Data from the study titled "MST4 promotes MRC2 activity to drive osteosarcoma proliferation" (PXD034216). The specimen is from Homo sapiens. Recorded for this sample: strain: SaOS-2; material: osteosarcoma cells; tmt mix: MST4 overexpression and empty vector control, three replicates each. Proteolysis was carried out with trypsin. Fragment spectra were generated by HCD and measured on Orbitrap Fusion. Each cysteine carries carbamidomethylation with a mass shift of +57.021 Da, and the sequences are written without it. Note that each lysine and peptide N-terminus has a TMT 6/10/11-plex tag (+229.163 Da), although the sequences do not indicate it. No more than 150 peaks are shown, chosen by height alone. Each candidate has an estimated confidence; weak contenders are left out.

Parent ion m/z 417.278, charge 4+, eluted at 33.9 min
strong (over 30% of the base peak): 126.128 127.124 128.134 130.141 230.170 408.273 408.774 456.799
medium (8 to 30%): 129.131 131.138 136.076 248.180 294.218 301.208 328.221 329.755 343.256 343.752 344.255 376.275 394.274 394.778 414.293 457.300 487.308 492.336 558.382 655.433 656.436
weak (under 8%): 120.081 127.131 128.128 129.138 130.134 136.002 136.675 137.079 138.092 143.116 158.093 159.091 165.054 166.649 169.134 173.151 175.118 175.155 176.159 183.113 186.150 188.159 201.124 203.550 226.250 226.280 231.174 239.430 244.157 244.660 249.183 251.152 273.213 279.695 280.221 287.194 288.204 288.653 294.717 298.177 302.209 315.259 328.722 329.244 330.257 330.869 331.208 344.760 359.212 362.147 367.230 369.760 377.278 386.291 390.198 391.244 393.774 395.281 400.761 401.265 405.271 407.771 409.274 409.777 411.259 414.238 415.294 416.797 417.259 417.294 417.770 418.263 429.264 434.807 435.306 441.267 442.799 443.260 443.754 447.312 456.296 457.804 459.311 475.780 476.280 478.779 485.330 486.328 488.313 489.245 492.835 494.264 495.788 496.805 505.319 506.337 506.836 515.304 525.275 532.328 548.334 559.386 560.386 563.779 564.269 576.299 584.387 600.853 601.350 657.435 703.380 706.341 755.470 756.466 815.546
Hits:
1. KVEPVPVT[Dehydrated]K: fairly high, 90%
Modified residues: dehydration on T8 | Calculated monoisotopic mass: 1665.0798 Da | Bonds covered: 8 of 8 | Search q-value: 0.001 | Organism: Homo sapiens | Precursor neutral mass: 1665.083 Da | Stretches of unproven order: none
Ion assignments:
ion	m/z
y1+	376.275
y2+	459.311
y3+	558.382
y3++	279.695
y4+	655.433
y4++	328.221
b1++	294.218
b2++	343.752
b3+	815.546
b3++	408.273
b4++	456.799
b5++	506.337
int(VT[Dehydrated])	183.113
whole tag	230.170
reporter ion	126.128
reporter ion	127.124
reporter ion	127.131
reporter ion	128.128
reporter ion	128.134
reporter ion	129.131
reporter ion	129.138
reporter ion	130.134
reporter ion	130.141
reporter ion	131.138
whole tag M+1	231.174
b1++ M+1	294.717
y4++ M+1	328.722
b2++ M+1	344.255
b2++ M+2	344.760
y1+ M+1	377.278
b3++ M+1	408.774
b3++ M+2	409.274
b3++ M+3	409.777
b4++ M+1	457.300
b4++ M+2	457.804
b5++ M+1	506.836
y3+ M+1	559.386
y3+ M+2	560.386
y4+ M+1	656.436
y4+ M+2	657.435